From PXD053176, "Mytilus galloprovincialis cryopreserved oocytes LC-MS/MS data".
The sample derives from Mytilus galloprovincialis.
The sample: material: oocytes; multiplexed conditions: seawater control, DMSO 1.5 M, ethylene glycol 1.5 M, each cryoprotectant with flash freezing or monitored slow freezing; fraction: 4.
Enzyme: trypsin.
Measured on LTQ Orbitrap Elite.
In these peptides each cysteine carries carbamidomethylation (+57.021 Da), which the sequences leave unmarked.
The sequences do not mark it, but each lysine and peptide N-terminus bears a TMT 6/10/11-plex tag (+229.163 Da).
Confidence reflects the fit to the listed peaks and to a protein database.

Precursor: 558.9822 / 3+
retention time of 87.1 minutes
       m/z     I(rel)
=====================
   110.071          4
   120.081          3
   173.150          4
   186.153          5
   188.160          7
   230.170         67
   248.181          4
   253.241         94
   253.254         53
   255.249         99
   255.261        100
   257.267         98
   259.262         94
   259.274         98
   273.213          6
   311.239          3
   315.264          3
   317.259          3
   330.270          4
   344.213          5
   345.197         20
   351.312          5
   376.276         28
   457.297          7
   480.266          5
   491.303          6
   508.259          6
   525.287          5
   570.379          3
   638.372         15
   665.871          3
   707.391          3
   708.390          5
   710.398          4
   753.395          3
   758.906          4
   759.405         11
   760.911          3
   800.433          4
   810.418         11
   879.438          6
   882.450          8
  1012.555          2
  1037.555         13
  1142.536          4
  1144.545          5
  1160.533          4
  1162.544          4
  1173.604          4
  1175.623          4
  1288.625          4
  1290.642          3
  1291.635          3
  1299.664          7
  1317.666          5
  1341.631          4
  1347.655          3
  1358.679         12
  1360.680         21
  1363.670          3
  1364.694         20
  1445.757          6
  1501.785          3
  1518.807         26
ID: DYKGDFDK
Match probability: 90%
Mods: only the fixed ones
Chemical formula: C68[13C]12H122N13[15N]3O22
Monoisotopic mass: 1673.9233 Da
Mass error: +0.9 ppm
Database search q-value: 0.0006
Neutral mass: 1673.925 Da
Annotated peaks: 230.17 is tag ion; 376.28 is y1; 345.20 is b1; 638.37 is y3; 810.42 is y5; 1299.66 is b7; 508.26 is b2; 491.30 is y2; 480.27 is a2; 753.40 is y4; 665.87 is y7^2+; 120.08 is Imm-F